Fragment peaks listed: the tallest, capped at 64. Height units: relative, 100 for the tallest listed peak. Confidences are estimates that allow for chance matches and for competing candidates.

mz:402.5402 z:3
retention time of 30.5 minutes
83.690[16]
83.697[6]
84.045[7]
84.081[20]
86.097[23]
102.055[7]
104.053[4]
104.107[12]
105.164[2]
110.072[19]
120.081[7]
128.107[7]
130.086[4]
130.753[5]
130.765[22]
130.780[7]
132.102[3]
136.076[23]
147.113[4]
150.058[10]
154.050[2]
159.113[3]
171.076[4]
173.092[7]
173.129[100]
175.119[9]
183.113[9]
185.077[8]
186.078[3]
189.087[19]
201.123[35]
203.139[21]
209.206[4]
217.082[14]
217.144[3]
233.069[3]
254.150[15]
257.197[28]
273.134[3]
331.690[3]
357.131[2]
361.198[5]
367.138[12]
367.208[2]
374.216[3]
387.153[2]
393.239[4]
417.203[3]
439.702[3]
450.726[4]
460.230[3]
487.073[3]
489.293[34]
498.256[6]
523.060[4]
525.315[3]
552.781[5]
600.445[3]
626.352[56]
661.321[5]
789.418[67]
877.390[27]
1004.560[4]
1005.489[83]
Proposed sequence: TVSEYHWRK (confident)
Calculated monoisotopic mass: 1204.5989 Da
Explained intensity: 61%
Bond coverage: 6 of 8
From protein: RE1-silencing transcription factor (REST, Q13127)
Position in protein: 257-265
Precursor neutral mass: 1204.599 Da
Residues whose order the peaks leave open: S3-E4, W7-R8
Fragment annotation: y1 = 147.113, y3 = 489.293, y4 = 626.352, y5 = 789.418, y7 = 1005.489, y8 2+ = 552.781, b2 = 201.123, b4 = 417.203, y1-NH3 = 130.086, y6-H2O 2+ = 450.726, b2-H2O = 183.113, a2 = 173.129, SE-CO internal = 189.087, SE internal = 217.082, imm. E-H2O = 84.045, imm. K-NH3 = 84.081, imm. E = 102.055, imm. H = 110.072, imm. Y = 136.076

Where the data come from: Sampled organism(s): Homo sapiens. Survey of the MHC class I immunopeptidome of primary high-grade serous ovarian cancer tumors to find tumor-specific antigens, including those from non-exonic and aberrantly expressed sequences. Each tumor was analysed separately, with some tumors injected twice; there are no treatment or control groups. Experimental condition: material: ovarian tumor tissue; clinical group: high-grade serous ovarian carcinoma; extract: MHC class I immunoprecipitated peptides (W6/32). Take into account that no protease digestion was applied to these peptides. Mass spectrometer used: Q Exactive HF.